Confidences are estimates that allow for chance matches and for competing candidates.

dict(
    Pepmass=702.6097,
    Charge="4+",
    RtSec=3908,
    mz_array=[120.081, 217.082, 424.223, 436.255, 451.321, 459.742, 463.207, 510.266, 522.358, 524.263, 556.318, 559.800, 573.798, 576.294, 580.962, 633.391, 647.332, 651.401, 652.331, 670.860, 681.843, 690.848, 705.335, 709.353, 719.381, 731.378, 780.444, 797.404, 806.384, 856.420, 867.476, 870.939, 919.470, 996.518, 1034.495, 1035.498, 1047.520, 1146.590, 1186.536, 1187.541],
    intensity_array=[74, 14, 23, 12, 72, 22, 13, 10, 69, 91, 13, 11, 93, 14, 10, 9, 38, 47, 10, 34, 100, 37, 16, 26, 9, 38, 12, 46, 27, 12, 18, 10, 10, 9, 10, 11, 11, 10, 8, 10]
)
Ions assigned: immonium F (120.081) | int. ES (217.082) | b4^2+ (424.223) | y1 (451.321) | b5^2+ (459.742) | y2 (522.358) | b6^2+ (524.263) | b2 (556.318) | b7^2+ (573.798) | y3-18 (633.391) | b8^2+ (647.332) | y3 (651.401) | b9-18^2+ (681.843) | b9^2+ (690.848) | b3 (719.381) | b10-18^2+ (731.378) | y4 (780.444) | b11^2+ (797.404) | y5 (867.476) | b12^2+ (870.939) | y6 (996.518) | b6 (1047.520) | b7 (1146.590)
Leading candidate: [TMTpro]-NHYQAEVFSVNFAESEEAK[TMTpro] [99%]
Modifications: a TMTpro tag on the N-terminus and a TMTpro tag on K19; Precursor error: +1.3 ppm; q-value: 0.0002; Neutral mass: 2806.410 Da; Order taken from the database: N1-H2, V10-N11

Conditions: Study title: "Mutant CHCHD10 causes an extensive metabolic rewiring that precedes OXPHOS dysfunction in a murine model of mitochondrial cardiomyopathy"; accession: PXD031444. Sample from Mus musculus. Sample conditions: material: heart. Protein digestion was performed with trypsin. Acquired on Orbitrap Fusion Lumos with HCD.